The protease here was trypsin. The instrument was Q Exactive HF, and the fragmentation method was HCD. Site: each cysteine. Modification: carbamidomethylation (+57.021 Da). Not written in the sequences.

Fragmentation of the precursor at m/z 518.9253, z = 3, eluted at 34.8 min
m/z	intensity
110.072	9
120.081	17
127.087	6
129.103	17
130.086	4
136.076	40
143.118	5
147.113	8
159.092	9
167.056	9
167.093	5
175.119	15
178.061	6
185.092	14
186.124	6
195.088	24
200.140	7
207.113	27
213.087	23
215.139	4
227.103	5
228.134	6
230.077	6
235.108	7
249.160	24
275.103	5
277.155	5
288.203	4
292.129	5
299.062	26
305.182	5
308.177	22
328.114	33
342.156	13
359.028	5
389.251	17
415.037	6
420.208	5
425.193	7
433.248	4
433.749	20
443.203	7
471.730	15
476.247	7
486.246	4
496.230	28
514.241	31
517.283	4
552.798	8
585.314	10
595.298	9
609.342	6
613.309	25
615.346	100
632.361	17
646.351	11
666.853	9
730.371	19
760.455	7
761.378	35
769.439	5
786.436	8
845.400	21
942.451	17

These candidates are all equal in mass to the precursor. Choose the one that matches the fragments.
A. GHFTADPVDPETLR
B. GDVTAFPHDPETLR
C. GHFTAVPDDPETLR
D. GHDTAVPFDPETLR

C
Matches (b and y ions) = 10 for A, 6 for B, 14 for C and 7 for D.

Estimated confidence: 99%
Peak assignments:
Imm-H: 110.07
Imm-F: 120.08
a2+: 167.09
y1+: 175.12
PD-CO internal: 185.09
y3-H2O++: 186.12
b2+: 195.09
PD internal: 213.09
TL internal: 215.14
PE internal: 227.10
y2+: 288.20
y5++: 308.18
PDD internal: 328.11
b3+: 342.16
y3+: 389.25
b4-H2O+: 425.19
b4+: 443.20
y8++: 471.73
a5+: 486.25
b5-H2O+: 496.23
b5+: 514.24
a6+: 585.31
b6-H2O+: 595.30
b6+: 613.31
y5+: 615.35
y6+: 730.37
y7+: 845.40
y8+: 942.45